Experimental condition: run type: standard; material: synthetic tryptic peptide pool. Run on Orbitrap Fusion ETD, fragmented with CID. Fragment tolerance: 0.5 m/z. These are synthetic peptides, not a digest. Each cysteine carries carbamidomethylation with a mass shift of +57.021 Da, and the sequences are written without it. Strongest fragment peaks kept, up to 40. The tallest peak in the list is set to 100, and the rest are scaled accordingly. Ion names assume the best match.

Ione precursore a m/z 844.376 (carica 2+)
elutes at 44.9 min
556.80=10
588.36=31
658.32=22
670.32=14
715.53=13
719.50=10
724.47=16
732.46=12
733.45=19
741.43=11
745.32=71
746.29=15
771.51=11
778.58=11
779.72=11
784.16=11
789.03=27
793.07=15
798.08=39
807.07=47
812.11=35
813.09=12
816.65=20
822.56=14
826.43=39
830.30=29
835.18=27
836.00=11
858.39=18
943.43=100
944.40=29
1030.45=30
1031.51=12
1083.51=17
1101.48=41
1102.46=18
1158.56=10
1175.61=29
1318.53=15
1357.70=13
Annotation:
658.32 y6
745.32 y7
858.39 y8
830.30 b9
943.43 b10
1030.45 b11
1101.48 b12
1158.56 b13
1318.53 b14
733.45 b15++
807.07 b16++
1083.51 b12-H2O
835.18 parent-H2O++
746.29 y7 iso1
944.40 b10 iso1
1031.51 b11 iso1
1102.46 b12 iso1
Possible sequences:
1. SHSGSSSSLLSAGCFFG | 99%
Elemental formula: C71H106N20O26S
Theoretical neutral mass: 1686.7308 Da
Intensity explained: 55%
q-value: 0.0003
Cleavage: one end was not made by the enzyme
Residues the ladder does not order: S1-L9